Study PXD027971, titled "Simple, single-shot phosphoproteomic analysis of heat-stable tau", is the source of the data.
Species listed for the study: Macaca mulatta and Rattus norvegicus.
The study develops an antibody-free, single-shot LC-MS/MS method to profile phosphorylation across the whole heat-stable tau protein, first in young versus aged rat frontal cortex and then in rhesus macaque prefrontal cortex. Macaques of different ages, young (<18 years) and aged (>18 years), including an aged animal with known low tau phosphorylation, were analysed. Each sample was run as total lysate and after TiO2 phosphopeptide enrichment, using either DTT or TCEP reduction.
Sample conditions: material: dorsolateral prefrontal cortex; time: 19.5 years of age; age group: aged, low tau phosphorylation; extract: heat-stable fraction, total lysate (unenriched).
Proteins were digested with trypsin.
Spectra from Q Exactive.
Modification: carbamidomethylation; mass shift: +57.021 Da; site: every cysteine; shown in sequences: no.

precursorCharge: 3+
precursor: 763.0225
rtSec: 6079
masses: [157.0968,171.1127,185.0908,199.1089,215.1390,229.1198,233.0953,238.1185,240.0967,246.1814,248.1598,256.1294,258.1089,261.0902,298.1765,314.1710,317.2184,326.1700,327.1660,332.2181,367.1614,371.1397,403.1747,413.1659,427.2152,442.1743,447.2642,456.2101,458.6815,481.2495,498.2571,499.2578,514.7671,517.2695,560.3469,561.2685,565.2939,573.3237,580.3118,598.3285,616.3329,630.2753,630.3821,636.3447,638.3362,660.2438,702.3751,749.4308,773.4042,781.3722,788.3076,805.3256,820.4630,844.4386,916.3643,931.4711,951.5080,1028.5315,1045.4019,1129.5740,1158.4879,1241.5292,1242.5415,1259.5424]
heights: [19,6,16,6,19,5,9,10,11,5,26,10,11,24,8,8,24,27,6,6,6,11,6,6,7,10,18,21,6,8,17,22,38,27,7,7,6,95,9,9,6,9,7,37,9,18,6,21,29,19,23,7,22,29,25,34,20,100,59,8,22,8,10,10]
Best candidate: MEFHDQQELTPSAAEPLDTK
Confidence in the match: 0.99
Formula: C98H151N25O36S
Intensity explained: 67%
Backbone bonds with an ion: 13 of 19
Precursor neutral mass: 2286.046 Da
Residues whose order the peaks leave open: M1-E2, F3-D5, P16-D18, T19-K20
Labelled peaks:
m/z 157.0968: PS-CO internal
m/z 171.1127: TP-CO internal
m/z 185.0908: PS internal
m/z 199.1089: TP internal
m/z 215.1390: LT internal
m/z 229.1198: LD internal
m/z 233.0953: a2+
m/z 238.1185: PSA-H2O internal
m/z 240.0967: QE-H2O internal
m/z 248.1598: y2+
m/z 256.1294: PSA internal
m/z 258.1089: QE internal
m/z 261.0902: b2+
m/z 326.1700: PLD internal
m/z 327.1660: PSAA internal
m/z 456.2101: PSAAE internal
m/z 458.6815: b7++
m/z 514.7671: y10++
m/z 565.2939: y11++
m/z 573.3237: y5+
m/z 630.2753: b10++
m/z 660.2438: b5+
m/z 702.3751: y6+
m/z 773.4042: y7+
m/z 788.3076: b6+
m/z 844.4386: y8+
m/z 916.3643: b7+
m/z 931.4711: y9+
m/z 1028.5315: y10+
m/z 1045.4019: b8+
m/z 1129.5740: y11+
m/z 1158.4879: b9+
m/z 1241.5292: b10-H2O+
m/z 1242.5415: b10-H2O+ iso1
m/z 1259.5424: b10+